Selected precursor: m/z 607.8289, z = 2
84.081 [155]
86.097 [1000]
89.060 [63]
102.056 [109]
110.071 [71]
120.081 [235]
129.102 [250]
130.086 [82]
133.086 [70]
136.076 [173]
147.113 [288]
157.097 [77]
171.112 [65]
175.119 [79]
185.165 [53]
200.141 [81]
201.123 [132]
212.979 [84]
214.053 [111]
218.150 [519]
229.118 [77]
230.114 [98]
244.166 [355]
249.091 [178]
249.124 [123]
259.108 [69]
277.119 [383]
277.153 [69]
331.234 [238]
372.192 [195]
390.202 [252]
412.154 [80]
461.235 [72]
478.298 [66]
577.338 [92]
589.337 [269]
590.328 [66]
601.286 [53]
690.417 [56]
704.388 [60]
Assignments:
147.11 → y1
244.17 → y2
577.34 → y5
690.42 → y6
249.09 → b2
412.15 → b3
129.10 → y1-H2O
130.09 → y1-NH3
84.08 → imm K-NH3
86.10 → imm L/I
136.08 → imm Y
Assignment: TM(+15.99)YLLGYIPK
Posterior probability: 0.99
Mass error: +1.3 ppm
Matched intensity: 41%
Observed mass: 1213.643 Da
Residues the ladder does not order: T1-M2, G6-I8

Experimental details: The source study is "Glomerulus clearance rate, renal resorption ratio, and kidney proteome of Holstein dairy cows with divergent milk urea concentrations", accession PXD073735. Source species: Bos taurus. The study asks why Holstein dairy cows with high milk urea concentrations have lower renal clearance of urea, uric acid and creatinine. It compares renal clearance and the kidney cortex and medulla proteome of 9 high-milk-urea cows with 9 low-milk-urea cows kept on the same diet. The sample: strain: German Holstein; material: kidney cortex and medulla; medium: total mixed ration, 15% crude protein. The proteins had been digested by trypsin. Mass spectrometer: Q Exactive HF.